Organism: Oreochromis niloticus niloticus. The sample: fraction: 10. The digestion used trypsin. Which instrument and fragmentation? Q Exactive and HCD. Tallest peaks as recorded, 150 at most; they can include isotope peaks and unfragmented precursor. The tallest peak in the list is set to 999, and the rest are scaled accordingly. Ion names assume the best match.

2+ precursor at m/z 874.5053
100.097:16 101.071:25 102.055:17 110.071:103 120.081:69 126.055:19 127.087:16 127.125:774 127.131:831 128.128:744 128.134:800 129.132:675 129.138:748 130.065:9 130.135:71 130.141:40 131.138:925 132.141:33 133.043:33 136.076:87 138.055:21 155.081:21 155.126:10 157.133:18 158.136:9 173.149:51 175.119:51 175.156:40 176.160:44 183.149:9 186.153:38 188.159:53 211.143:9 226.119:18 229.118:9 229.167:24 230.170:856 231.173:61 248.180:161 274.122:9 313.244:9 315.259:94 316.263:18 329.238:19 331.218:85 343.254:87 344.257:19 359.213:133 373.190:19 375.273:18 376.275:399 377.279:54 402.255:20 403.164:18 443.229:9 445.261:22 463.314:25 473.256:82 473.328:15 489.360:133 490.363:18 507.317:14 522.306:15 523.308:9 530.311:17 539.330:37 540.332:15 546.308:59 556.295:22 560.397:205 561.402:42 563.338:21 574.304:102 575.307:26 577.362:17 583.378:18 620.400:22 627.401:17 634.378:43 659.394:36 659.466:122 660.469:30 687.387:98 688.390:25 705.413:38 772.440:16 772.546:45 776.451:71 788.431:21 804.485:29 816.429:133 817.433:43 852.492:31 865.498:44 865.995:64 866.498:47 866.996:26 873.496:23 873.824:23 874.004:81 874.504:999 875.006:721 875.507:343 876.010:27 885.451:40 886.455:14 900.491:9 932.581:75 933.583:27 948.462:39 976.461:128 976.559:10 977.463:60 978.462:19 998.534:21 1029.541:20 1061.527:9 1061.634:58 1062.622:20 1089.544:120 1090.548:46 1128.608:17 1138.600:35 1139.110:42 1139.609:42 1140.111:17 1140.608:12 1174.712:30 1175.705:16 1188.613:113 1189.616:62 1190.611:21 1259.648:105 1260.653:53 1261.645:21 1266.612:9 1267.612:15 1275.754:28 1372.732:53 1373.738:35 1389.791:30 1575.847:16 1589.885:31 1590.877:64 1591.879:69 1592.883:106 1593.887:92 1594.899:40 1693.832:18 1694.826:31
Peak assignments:
- 102.055: imm. E
- 127.125: reporter ion
- 127.131: reporter ion
- 128.128: reporter ion
- 128.134: reporter ion
- 129.132: reporter ion
- 129.138: reporter ion
- 130.135: reporter ion
- 130.141: reporter ion
- 131.138: reporter ion
- 132.141: reporter ion M+1
- 133.043: imm. C(cam)
- 230.170: tag ion
- 231.173: tag ion M+1
- 274.122: int(C[Carbamidomethyl]I)
- 331.218: a1
- 359.213: b1
- 373.190: int(C[Carbamidomethyl]IV)
- 376.275: y1
- 377.279: y1 M+1
- 403.164: int(LEC[Carbamidomethyl])
- 445.261: a2
- 473.256: b2
- 489.360: y2
- 490.363: y2 M+1
- 522.306: y7-H2O++
- 546.308: a3
- 556.295: b3-H2O
- 560.397: y3
- 561.402: y3 M+1
- 574.304: b3
- 575.307: b3 M+1
- 659.394: a4
- 659.466: y4
- 660.469: y4 M+1
- 687.387: b4
- 688.390: b4 M+1
- 772.546: y5
- 788.431: a5
- 816.429: b5
- 817.433: b5 M+1
- 865.498: precursor-H2O++
- 865.995: precursor-NH3++
- 866.498: precursor-NH3++ M+1
- 866.996: precursor-NH3++ M+2
- 874.504: precursor++
- 875.006: precursor++ M+1
- 875.507: precursor++ M+2
- 876.010: precursor++ M+3
- 932.581: y6
- 933.583: y6 M+1
- 948.462: a6
- 976.461: b6
- 977.463: b6 M+1
- 978.462: b6 M+2
- 1089.544: b7
- 1090.548: b7 M+1
- 1174.712: y8
- 1188.613: b8
- 1189.616: b8 M+1
- 1190.611: b8 M+2
- 1259.648: b9
- 1260.653: b9 M+1
- 1275.754: y9
- 1372.732: b10
- 1373.738: b10 M+1
- 1389.791: y10
Sequence: [TMT6plex]-ENTLEC[Carbamidomethyl]IVAIK[TMT6plex]
Conf.: 99%
Theoretical neutral mass: 1746.9956 Da | Precursor error: +0.3 ppm | Intensity explained: 82% | Cleavages seen: 10 of 10 | Observed mass: 1746.996 Da